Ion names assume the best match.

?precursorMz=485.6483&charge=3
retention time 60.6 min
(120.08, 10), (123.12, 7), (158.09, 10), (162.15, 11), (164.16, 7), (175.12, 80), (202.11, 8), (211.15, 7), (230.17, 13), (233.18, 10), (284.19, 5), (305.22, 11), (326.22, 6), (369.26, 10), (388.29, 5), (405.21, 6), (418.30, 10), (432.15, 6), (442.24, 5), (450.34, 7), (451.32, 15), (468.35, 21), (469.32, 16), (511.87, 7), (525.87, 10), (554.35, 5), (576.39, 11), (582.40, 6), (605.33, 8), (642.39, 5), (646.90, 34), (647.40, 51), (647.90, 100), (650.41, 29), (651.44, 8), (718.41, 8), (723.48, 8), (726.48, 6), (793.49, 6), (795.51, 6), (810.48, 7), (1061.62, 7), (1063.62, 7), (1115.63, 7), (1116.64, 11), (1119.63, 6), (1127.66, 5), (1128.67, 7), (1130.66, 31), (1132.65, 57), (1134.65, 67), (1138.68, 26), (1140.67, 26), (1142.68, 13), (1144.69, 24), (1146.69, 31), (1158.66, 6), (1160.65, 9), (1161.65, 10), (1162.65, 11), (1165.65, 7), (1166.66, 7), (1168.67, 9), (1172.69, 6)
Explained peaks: 175.12 -> y1 +R | 405.21 -> y3 +TE | 605.33 -> y5 +SI | 718.41 -> y6 +I | 369.26 -> b1^2 +(+304.21)-K(+304.21) | 469.32 -> b3^2 +IS | 525.87 -> b4^2 +I | 576.39 -> b5^2 +T | 158.09 -> y1-NH3 | 305.22 -> intact tag
Assignment: (+304.21)-K(+304.21)ISITER
Chance of being right: 80%
Alternative assignments: (+304.21)-K(+304.21)LSLTER 15%
Precursor neutral mass: 1453.923 Da

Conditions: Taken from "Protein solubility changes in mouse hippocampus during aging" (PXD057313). The sample under study is from Mus musculus. Conditions of this sample: run type: fraction series; material: hippocampus; fraction: 13. The protein sample was treated with trypsin for digestion. Instrument used: Orbitrap Exploris 480. Fragmentation used: HCD.